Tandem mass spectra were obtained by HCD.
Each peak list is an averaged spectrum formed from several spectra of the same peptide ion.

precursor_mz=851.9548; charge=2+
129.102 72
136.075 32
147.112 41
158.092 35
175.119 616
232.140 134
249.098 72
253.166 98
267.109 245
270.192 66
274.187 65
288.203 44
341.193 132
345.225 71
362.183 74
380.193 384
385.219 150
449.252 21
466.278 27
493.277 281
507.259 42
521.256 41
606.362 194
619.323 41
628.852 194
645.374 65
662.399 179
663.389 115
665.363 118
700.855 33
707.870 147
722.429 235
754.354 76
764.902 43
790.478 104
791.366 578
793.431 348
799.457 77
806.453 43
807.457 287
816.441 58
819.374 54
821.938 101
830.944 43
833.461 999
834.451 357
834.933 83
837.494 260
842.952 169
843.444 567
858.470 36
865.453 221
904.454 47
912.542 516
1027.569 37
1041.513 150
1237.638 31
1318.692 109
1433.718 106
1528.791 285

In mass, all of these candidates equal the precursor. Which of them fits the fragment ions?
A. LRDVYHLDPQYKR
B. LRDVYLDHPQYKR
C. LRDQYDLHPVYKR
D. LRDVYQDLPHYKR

C

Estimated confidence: 0.99
Explained peaks: imm Y = 136.075, y1-NH3 = 158.092, y1 = 175.119, b2-NH3 = 253.166, b2 = 270.192, b3 = 385.219, y3-NH3 = 449.252, y3 = 466.278, b8^2 = 521.256, b10^2 = 619.323, y5-NH3 = 645.374, y5 = 662.399, b11^2 = 700.855, b12^2 = 764.902, b6 = 791.366, y6 = 799.457, prec-H2O^2 = 842.952, prec-NH3^2 = 843.444, b7 = 904.454, y7 = 912.542, y8 = 1027.569, b8 = 1041.513, b10 = 1237.638, y10 = 1318.692, y11 = 1433.718, b12 = 1528.791